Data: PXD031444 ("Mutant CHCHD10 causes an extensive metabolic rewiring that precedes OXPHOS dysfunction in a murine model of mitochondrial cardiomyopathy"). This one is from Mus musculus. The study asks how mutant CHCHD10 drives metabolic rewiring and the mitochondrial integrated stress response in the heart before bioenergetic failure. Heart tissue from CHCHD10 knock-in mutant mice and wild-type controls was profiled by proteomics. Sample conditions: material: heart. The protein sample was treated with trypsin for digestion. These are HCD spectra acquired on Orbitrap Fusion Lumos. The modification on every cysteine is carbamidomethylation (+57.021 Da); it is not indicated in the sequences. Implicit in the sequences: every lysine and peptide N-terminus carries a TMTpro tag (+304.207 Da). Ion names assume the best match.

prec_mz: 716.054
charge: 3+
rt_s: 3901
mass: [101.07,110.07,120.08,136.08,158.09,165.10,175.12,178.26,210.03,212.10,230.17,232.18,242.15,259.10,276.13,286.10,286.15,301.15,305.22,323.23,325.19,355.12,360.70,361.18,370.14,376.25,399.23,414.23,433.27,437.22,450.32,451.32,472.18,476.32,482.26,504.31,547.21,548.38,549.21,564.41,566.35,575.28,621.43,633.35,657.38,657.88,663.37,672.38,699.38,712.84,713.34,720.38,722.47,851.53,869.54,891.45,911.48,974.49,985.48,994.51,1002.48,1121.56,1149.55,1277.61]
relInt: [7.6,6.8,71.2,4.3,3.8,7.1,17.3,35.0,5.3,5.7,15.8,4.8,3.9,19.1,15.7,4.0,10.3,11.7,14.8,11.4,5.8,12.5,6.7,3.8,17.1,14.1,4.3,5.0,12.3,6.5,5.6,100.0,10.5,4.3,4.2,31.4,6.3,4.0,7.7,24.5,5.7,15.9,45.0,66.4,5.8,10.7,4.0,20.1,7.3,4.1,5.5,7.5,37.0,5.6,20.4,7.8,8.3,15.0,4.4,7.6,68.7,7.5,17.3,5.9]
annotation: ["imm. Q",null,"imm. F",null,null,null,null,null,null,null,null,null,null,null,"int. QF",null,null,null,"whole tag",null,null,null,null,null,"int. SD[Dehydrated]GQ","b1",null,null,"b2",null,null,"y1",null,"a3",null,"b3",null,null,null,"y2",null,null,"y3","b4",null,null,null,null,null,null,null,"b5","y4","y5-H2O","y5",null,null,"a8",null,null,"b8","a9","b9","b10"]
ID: AGAESD[Dehydrated]GQFQFTGIK (fairly high)
Explained intensity: 63% | Cleavages seen: 12 of 14 | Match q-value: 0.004 | Species: Mus musculus | Observed mass: 2145.140 Da | Residues whose order the peaks leave open: D6-Q8